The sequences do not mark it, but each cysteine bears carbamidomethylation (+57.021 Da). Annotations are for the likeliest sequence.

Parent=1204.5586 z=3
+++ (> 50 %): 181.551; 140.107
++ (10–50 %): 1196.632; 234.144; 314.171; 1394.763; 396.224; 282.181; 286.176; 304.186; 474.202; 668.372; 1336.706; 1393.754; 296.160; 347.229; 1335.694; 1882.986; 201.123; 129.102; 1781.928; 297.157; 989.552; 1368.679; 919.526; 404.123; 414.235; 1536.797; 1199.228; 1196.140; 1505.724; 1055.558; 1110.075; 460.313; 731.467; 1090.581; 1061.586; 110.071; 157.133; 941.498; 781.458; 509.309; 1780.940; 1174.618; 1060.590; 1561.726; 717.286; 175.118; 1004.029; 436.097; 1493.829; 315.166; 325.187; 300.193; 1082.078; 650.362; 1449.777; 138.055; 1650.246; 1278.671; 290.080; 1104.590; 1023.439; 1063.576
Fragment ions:
| m/z | ion |
|---|---|
| 234.144 | y2 |
| 347.229 | y3 |
| 460.313 | y4 |
| 731.467 | y7 |
| 919.526 | y9 |
| 1063.576 | y11 |
| 1278.671 | y14 |
| 1335.694 | y15 |
| 1110.075 | y23 2+ |
| 314.171 | b2 |
| 474.202 | b3 |
| 717.286 | b5 |
| 129.102 | y1-H2O |
| 296.160 | b2-H2O |
| 157.133 | a1 |
| 286.176 | a2 |
| 315.166 | int(SLGG) |
| 404.123 | int(CEN) |
| 436.097 | int(CDC) |
| 110.071 | immonium H |
| 1336.706 | y15 isotope |
Suggested sequence: K(prop)ECENCDCLQGFQLTHSLGGGTGSGMGTLLISK, 40%
Neutral mass: 3610.654 Da

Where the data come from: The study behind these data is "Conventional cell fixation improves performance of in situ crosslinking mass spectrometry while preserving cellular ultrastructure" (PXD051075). The study covers Escherichia coli and Homo sapiens. The sample: strain: A549; material: cells; treatment: 4% formaldehyde fixation; dose: 1 mM labeling reagent; time: 30 min labeling; medium: Ham's F-12K with 10% FBS. Protease for the digest: trypsin. The measurements used Orbitrap Eclipse as the mass spectrometer and HCD for fragmentation.